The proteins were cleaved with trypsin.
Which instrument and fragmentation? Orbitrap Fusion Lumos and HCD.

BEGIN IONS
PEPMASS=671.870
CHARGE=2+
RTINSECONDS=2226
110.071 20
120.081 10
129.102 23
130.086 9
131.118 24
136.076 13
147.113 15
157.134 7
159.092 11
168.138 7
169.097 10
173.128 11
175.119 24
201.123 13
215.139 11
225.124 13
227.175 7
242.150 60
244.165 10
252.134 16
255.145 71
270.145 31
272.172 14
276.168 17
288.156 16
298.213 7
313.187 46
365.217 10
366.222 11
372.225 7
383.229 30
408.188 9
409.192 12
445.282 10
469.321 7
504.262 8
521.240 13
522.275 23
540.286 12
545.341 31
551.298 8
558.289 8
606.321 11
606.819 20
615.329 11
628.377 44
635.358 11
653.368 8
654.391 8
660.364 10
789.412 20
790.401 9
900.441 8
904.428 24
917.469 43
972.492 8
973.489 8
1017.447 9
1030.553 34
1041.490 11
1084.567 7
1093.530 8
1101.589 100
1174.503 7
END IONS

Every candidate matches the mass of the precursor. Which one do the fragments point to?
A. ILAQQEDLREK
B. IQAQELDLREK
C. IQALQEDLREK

Result: C, IQALQEDLREK.

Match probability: 99%
Annotation: {"129.102": "y1-H2O+", "130.086": "y1-NH3+", "147.113": "y1+", "225.124": "b2-NH3+", "242.150": "b2+", "313.187": "b3+", "545.341": "y4+", "551.298": "y9++", "606.321": "y10-H2O++", "606.819": "y10-NH3++", "615.329": "y10++", "660.364": "y5+", "789.412": "y6+", "900.441": "y7-NH3+", "917.469": "y7+", "1030.553": "y8+", "1084.567": "y9-NH3+", "1101.589": "y9+"}